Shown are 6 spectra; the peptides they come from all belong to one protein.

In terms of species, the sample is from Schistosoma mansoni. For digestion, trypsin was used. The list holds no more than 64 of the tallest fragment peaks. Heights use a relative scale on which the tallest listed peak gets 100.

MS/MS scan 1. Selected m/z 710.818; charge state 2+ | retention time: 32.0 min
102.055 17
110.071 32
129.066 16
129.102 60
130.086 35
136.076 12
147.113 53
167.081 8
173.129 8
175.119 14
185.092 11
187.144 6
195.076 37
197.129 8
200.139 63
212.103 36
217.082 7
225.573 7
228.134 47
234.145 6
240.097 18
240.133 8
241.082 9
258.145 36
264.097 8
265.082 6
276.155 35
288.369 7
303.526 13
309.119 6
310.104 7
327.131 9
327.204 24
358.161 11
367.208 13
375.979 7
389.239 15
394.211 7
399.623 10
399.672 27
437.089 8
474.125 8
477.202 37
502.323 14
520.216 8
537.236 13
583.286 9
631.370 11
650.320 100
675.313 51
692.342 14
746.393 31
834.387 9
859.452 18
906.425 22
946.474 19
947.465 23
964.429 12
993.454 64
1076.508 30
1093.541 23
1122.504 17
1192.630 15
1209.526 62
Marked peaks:
  147.113 y1
  276.155 y2
  389.239 y3
  502.323 y4
  631.370 y5
  746.393 y6
  906.425 y7
  993.454 y8
  1122.504 y9
  1209.526 y10
  212.103 b2
  129.102 y1-H2O
  130.086 y1-NH3
  258.145 y2-H2O
  195.076 b2-NH3
  358.161 internal DEL
  102.055 imm E
Rank 1: NPSESC(+57.02)DELIEK, almost certain

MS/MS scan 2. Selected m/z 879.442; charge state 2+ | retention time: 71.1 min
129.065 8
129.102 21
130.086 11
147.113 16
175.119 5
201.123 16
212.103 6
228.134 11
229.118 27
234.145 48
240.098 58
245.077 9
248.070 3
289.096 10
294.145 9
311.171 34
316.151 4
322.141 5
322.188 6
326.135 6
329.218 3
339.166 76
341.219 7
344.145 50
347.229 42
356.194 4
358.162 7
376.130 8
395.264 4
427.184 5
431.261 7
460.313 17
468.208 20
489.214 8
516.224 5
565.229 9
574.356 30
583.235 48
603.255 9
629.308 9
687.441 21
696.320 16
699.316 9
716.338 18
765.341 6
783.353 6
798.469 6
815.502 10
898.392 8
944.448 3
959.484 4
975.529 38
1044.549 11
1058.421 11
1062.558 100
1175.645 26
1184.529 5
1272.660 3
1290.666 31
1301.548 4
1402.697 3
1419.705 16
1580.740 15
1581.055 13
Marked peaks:
  147.113 y1
  234.145 y2
  347.229 y3
  460.313 y4
  574.356 y5
  687.441 y6
  815.502 y7
  975.529 y8
  1062.558 y9
  1175.645 y10
  1290.666 y11
  1419.705 y12
  240.098 b2
  339.166 b3
  468.208 b4
  583.235 b5
  696.320 b6
  783.353 b7
  1184.529 b10
  129.102 y1-H2O
  130.086 y1-NH3
  329.218 y3-H2O
  798.469 y7-NH3
  1044.549 y9-H2O
  1272.660 y11-H2O
  1402.697 y12-NH3
  322.141 b3-NH3
  565.229 b5-H2O
  765.341 b7-H2O
  212.103 a2
  311.171 a3
  201.123 internal LS
  228.134 internal QV
  229.118 internal VE
  245.077 internal ED
  248.070 internal SC(+57.02)
  289.096 internal C(+57.02)Q
  316.151 internal DLS
  326.135 internal VED-H2O
  341.219 internal LNI
  344.145 internal VED
  356.194 internal QLN
  358.162 internal EDL
  376.130 internal SC(+57.02)Q
  489.214 internal LSC(+57.02)Q
  516.224 internal C(+57.02)QLN
Rank 1: (-17.03)-QQVEDLSC(+57.02)QLNILSK, almost certain

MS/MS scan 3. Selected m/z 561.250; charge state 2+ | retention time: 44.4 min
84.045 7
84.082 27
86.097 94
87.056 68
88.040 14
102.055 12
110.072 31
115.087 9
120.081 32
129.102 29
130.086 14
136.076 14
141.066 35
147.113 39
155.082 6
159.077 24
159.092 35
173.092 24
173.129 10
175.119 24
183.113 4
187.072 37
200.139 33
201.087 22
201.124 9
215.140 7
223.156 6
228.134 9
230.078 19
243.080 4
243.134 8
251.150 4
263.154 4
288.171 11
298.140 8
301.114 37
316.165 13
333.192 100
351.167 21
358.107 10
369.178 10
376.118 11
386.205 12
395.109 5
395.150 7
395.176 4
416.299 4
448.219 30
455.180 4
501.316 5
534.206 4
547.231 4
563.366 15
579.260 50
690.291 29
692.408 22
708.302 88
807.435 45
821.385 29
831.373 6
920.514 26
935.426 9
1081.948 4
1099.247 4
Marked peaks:
  147.113 y1
  333.192 y2
  448.219 y3
  579.260 y4
  708.302 y5
  821.385 y6
  935.426 y7
  187.072 b2
  301.114 b3
  129.102 y1-H2O
  130.086 y1-NH3
  316.165 y2-NH3
  690.291 y5-H2O
  159.077 a2
  200.139 internal NI-CO
  215.140 internal IE-CO
  228.134 internal NI
  230.078 internal DN
  243.134 internal IE
  358.107 internal EMD-H2O
  376.118 internal EMD
  84.045 imm E-H2O
  84.082 imm K-NH3
  86.097 imm L/I
  87.056 imm N
  88.040 imm D
  102.055 imm E
  159.092 imm W
Rank 1: ADNIEMDWK, almost certain
Probable co-eluting peptide: AELDEFLKR [z=2] - y1 175.119, b2 201.087, y3 416.299, y4 563.366, y5 692.408, y6 807.435, y7 920.514

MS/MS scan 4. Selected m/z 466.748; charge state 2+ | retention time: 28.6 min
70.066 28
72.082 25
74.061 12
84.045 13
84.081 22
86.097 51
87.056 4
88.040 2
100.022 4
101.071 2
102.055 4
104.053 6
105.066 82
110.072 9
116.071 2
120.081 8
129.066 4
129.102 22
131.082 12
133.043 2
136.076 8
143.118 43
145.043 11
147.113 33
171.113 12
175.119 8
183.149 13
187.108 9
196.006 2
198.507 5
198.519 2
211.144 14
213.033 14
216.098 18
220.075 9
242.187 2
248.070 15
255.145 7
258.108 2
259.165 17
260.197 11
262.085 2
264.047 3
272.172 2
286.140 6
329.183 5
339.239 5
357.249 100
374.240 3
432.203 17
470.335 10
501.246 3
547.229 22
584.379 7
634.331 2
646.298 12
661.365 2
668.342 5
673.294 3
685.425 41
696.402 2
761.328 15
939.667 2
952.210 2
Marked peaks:
  147.113 y1
  260.197 y2
  357.249 y3
  470.335 y4
  584.379 y5
  685.425 y6
  248.070 b2
  673.294 b6
  129.102 y1-H2O
  242.187 y2-H2O
  339.239 y3-H2O
  220.075 a2
  329.183 internal TNI
  70.066 imm P
  74.061 imm T
  84.081 imm K-NH3
  86.097 imm L/I
  87.056 imm N
  133.043 imm C(cam)
Rank 1: SC(+57.02)TNIPLK, almost certain

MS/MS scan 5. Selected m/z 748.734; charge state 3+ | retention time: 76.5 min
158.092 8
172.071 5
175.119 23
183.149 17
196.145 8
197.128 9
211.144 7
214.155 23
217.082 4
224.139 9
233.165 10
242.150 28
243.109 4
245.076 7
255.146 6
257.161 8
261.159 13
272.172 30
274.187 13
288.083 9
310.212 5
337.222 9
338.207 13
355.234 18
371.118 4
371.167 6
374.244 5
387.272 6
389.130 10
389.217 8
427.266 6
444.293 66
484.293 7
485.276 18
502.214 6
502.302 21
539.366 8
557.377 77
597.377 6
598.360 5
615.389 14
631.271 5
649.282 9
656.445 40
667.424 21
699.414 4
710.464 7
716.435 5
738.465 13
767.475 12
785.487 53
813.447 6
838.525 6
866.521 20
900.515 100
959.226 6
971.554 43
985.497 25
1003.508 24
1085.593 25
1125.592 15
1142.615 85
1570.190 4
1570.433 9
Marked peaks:
  175.119 y1
  274.187 y2
  387.272 y3
  444.293 y4
  557.377 y5
  656.445 y6
  785.487 y7
  900.515 y8
  971.554 y9
  1085.593 y10
  1142.615 y11
  242.150 b2
  355.234 b3
  502.302 b4
  615.389 b5
  716.435 b6
  1003.508 b9
  158.092 y1-NH3
  257.161 y2-NH3
  427.266 y4-NH3
  767.475 y7-H2O
  1125.592 y11-NH3
  224.139 b2-H2O
  337.222 b3-H2O
  338.207 b3-NH3
  484.293 b4-H2O
  485.276 b4-NH3
  597.377 b5-H2O
  598.360 b5-NH3
  699.414 b6-NH3
  813.447 b7-H2O
  985.497 b9-H2O
  214.155 a2
  172.071 internal GN
  217.082 internal TD
  233.165 internal IF-CO
  243.109 internal GNA
  245.076 internal DE
  261.159 internal IF
  288.083 internal DGD
  374.244 internal IIF
  389.130 internal TDGD
Rank 1: QIIFLTDGDVGNADEVIGLVR, almost certain

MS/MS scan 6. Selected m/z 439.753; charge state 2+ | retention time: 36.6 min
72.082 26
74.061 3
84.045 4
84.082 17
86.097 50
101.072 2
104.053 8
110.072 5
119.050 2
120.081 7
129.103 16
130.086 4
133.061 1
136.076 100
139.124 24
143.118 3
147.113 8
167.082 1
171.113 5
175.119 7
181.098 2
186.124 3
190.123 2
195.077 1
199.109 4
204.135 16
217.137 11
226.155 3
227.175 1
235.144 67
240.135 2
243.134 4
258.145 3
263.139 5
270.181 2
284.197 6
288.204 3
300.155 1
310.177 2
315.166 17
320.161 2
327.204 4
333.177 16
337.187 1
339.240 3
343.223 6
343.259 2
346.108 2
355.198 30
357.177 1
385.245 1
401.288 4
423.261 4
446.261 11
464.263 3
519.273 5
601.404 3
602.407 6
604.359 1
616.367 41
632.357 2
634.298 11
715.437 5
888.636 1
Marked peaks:
  147.113 y1
  204.135 y2
  333.177 y3
  446.261 y4
  616.367 y6
  715.437 y7
  263.139 b2
  320.161 b3
  129.103 y1-H2O
  130.086 y1-NH3
  186.124 y2-H2O
  315.166 y3-H2O
  235.144 a2
  143.118 internal GL-CO
  171.113 internal GL
  227.175 internal LI
  243.134 internal IE
  270.181 internal VGL
  284.197 internal GLI
  300.155 internal IEG
  72.082 imm V
  84.045 imm E-H2O
  84.082 imm K-NH3
  86.097 imm L/I
  136.076 imm Y
Rank 1: YVGLIEGK, almost certain

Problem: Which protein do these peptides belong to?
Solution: Putative vacuolar protein sorting 26, vps26 (A0A3Q0KV65).

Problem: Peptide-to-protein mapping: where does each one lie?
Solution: SCTNIPLK (20-27), YVGLIEGK (137-144), QIIFLTDGDVGNADEVIGLVR (395-415), ADNIEMDWK (473-481), QQVEDLSCQLNILSK (602-616), NPSESCDELIEK (802-813).

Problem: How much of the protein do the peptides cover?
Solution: 9% coverage, from 73 of 828 residues.